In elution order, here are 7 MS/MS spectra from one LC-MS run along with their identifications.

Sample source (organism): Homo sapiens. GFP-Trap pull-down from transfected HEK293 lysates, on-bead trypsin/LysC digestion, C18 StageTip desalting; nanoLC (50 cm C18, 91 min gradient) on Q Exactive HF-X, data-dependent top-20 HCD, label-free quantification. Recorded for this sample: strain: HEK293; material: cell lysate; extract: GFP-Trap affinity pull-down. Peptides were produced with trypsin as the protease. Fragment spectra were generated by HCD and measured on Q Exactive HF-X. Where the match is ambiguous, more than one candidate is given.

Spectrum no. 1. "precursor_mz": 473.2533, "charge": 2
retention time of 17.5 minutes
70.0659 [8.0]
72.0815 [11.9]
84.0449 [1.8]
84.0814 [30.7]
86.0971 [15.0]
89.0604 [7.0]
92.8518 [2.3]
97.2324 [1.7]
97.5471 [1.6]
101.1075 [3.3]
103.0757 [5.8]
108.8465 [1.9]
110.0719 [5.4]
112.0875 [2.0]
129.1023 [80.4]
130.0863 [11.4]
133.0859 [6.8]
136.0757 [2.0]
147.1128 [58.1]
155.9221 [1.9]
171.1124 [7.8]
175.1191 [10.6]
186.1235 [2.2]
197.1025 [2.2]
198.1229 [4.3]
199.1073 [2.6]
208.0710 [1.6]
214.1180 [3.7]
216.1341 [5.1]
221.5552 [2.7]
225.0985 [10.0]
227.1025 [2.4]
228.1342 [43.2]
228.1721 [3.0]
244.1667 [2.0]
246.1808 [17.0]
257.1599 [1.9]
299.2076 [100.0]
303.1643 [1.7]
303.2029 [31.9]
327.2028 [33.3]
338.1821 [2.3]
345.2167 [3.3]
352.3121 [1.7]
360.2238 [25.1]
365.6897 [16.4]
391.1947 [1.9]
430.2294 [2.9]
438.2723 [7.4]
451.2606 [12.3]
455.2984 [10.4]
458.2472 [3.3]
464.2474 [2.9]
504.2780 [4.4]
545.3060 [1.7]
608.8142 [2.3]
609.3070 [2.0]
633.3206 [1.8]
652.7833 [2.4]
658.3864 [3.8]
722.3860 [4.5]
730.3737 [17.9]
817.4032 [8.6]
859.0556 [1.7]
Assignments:
175.1191,y1 +R
391.1947,y3 +SE
504.2780,y4 +I
633.3206,y5 +E
730.3737,y6 +P
365.6897,y6(2+)
817.4032,y7 +S
216.1341,b2 +KS
198.1229,b2-18
199.1073,b2-17
101.1075,a1
464.2474,precursor-18(2+)
70.0659,imm P
84.0449,imm E-18
84.0814,imm K-17
86.0971,imm L/I
112.0875,imm R-17
Proposed sequence: KSPEISER [highly likely]
Modified residues: none | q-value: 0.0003

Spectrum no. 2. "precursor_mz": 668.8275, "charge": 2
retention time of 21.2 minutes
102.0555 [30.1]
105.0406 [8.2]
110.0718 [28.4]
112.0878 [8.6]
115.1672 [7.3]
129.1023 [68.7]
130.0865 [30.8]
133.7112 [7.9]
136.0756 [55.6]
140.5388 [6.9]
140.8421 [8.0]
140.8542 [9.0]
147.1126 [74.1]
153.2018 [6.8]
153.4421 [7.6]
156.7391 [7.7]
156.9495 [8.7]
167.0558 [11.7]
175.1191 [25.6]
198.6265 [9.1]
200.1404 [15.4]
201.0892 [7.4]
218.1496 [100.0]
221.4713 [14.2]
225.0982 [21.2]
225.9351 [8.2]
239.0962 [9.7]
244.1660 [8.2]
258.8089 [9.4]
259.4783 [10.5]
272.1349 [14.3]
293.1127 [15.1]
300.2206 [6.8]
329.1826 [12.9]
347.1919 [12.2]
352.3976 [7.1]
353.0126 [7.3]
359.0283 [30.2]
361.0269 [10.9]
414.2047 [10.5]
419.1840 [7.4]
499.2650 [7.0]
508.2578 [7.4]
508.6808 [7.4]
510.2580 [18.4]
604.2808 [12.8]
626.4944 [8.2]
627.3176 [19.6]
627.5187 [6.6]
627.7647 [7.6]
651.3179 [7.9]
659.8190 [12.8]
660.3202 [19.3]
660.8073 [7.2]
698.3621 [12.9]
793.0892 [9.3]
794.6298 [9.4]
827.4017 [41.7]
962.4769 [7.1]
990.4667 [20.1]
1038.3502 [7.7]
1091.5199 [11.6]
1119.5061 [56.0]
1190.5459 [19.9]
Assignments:
147.1126,y1 +K
218.1496,y2 +A
347.1919,y3 +E
510.2580,y4 +Y
272.1349,b2 +RD
499.2650,b4 +QV
627.3176,b5 +Q
698.3621,b6 +A
827.4017,b7 +E
414.2047,b7(2+)
990.4667,b8 +Y
1119.5061,b9 +E
1190.5459,b10 +A
129.1023,y1-18
130.0865,y1-17
200.1404,y2-18
329.1826,y3-18
962.4769,a8
1091.5199,a9
659.8190,precursor-18(2+)
660.3202,precursor-17(2+)
201.0892,int. AE
293.1127,int. EY
102.0555,imm E
112.0878,imm R-17
136.0756,imm Y
Proposed sequence: RDQVQAEYEAK [almost certain]
Modified residues: none | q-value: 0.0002

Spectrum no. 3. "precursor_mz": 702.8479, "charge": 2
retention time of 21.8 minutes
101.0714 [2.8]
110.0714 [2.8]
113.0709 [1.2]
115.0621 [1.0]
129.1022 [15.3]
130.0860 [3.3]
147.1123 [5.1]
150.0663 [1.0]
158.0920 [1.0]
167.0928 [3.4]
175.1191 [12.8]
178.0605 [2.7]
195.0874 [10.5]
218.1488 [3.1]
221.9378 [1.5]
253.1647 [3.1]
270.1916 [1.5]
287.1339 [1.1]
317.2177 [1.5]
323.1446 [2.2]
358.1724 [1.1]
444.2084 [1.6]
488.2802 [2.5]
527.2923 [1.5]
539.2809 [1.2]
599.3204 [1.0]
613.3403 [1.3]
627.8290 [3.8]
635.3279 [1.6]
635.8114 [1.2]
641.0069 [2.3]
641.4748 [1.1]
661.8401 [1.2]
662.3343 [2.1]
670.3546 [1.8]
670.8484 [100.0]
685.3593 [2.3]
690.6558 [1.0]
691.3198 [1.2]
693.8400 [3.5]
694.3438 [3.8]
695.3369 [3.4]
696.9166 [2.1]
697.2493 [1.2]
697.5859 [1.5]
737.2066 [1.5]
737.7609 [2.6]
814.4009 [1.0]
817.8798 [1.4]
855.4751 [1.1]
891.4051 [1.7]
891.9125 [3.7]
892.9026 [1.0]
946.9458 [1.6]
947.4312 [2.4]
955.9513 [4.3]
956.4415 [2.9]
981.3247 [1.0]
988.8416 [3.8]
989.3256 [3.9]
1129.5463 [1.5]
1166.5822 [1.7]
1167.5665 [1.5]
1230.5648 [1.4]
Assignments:
175.1191,y1 +R
488.2802,y4 +LAE
270.1916,b2 +LR
527.2923,b4 +QE
1230.5648,b10
158.0920,y1-17
287.1339,y2-17
358.1724,y3-17
599.3204,y5-18
814.4009,y7-64
253.1647,b2-17
1166.5822,b10-64
670.8484,precursor-64(2+)
693.8400,precursor-18(2+)
101.0714,imm Q
694.3438,precursor-18(2+) iso1
Proposed sequence: LRQENM[Oxidation]ELAER [highly likely]
Modified residues: oxidation on M6 | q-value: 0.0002

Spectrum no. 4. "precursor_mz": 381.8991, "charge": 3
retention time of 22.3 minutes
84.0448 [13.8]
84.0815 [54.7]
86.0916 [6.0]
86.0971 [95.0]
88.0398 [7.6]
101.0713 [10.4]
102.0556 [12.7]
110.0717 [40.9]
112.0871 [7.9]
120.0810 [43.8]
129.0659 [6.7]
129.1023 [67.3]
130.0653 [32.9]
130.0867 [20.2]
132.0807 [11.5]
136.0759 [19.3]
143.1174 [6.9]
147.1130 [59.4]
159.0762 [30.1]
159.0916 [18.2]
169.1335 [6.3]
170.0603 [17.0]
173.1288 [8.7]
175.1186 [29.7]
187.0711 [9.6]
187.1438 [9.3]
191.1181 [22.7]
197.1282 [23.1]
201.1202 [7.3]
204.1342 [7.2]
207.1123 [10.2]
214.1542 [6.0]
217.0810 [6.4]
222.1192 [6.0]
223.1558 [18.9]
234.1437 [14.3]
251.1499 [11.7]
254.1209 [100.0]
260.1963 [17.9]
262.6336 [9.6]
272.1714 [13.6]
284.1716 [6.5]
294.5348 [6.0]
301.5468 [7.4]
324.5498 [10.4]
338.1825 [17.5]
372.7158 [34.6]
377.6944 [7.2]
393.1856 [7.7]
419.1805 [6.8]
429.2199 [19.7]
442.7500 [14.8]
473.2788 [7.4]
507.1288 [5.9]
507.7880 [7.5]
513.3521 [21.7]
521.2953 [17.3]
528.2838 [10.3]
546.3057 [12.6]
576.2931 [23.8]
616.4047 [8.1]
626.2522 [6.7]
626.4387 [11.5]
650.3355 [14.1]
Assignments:
147.1130,y1 +K
260.1963,y2 +L
616.4047,y5 +LKD
429.2199,b4
528.2838,b5 +V
442.7500,b8(2+) +LKD
129.1023,y1-18
130.0867,y1-17
84.0815,imm K-17
86.0971,imm L/I
88.0398,imm D
112.0871,imm R-17
Proposed sequence: RGNTVLKDLK [highly likely]
Modified residues: none | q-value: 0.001

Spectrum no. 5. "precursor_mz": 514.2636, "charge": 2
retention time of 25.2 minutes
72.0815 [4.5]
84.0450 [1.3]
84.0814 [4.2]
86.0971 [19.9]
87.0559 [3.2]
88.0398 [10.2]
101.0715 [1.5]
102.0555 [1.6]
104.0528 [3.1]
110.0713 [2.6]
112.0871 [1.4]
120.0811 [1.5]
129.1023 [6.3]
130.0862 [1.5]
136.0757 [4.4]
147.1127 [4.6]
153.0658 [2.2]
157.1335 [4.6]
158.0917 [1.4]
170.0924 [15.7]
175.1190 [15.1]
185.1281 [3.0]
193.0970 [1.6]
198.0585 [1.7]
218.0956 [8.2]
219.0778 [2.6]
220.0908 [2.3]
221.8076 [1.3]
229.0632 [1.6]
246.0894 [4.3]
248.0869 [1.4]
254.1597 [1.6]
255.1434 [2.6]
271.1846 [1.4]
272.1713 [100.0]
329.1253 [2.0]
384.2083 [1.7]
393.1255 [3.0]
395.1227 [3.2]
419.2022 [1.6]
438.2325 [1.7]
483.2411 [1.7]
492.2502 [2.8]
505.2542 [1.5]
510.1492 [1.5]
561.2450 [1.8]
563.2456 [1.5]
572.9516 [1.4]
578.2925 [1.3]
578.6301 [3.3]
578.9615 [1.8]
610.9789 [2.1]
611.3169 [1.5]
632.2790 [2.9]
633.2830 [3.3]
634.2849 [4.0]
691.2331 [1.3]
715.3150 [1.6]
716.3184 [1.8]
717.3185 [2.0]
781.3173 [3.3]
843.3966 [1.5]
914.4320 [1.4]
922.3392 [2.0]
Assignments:
147.1127,y1 +K
438.2325,y3 +YQ
843.3966,y6 +NQY
914.4320,y7 +A
185.1281,b2 +LA
129.1023,y1-18
130.0862,y1-17
157.1335,a2
505.2542,precursor-18(2+)
84.0450,imm Q-17
84.0814,imm K-17
86.0971,imm L/I
87.0559,imm N
101.0715,imm Q
136.0757,imm Y
Proposed sequence: LANQYYQK [highly likely]
Modified residues: none | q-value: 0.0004

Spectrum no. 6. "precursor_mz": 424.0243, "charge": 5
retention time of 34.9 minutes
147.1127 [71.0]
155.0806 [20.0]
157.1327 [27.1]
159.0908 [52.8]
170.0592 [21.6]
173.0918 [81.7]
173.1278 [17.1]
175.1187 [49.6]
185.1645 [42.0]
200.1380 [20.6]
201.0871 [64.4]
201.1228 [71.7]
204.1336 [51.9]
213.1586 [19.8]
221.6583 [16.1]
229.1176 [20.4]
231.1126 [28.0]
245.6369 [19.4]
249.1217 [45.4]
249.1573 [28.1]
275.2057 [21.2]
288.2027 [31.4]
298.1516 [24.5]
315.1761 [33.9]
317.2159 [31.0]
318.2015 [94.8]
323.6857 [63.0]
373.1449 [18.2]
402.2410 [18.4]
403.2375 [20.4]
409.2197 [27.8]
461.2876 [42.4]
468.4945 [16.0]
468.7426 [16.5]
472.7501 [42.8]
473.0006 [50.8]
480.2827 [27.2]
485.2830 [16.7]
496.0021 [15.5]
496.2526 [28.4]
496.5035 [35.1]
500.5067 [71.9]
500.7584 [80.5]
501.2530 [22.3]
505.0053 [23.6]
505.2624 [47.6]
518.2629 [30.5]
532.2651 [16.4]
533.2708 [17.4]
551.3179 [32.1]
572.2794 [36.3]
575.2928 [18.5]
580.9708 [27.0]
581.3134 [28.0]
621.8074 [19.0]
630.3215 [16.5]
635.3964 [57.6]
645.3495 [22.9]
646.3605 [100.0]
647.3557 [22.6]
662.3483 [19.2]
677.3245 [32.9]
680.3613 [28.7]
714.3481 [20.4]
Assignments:
147.1127,y1 +K
275.2057,y2 +K
461.2876,y3 +W
646.3605,y5 +GQ
323.6857,y5(2+)
505.2624,y13(3+)
580.9708,y15(3+) +NI
229.1176,b2 +VE
315.1761,y5-17(2+)
201.1228,a2
159.0908,imm W
Proposed sequence: VEFNIRKPNEGADGQWKK [highly likely]
Modified residues: none | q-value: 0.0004

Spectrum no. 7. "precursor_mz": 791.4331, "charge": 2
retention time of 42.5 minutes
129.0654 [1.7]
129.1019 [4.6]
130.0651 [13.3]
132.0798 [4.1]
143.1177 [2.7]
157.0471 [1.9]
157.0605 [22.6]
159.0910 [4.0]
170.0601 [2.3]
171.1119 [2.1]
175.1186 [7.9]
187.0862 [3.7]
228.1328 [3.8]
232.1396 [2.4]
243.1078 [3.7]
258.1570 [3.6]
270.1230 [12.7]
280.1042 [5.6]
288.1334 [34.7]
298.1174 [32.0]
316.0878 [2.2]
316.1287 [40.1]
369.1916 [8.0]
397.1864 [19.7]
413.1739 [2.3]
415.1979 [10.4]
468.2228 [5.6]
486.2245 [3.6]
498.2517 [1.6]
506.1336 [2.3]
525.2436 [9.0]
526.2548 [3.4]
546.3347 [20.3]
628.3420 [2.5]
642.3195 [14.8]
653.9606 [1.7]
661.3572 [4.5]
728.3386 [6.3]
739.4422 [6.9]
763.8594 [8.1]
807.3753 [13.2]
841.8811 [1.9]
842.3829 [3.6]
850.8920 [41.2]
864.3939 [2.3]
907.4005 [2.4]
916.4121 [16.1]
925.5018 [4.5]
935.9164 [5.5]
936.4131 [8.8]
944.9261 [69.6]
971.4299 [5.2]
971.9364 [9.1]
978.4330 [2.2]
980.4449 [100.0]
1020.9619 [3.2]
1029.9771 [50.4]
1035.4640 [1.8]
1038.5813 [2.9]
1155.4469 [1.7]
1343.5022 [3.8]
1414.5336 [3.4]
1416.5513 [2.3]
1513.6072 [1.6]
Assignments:
175.1186,y1 +R
739.4422,y6
925.5018,y8 +GE
1038.5813,y9 +L
243.1078,b2 +NQ
413.1739,b4-18
526.2548,b5-18
Proposed sequence: NQTSLLGEPPKEIR [highly likely]
Modified residues: none | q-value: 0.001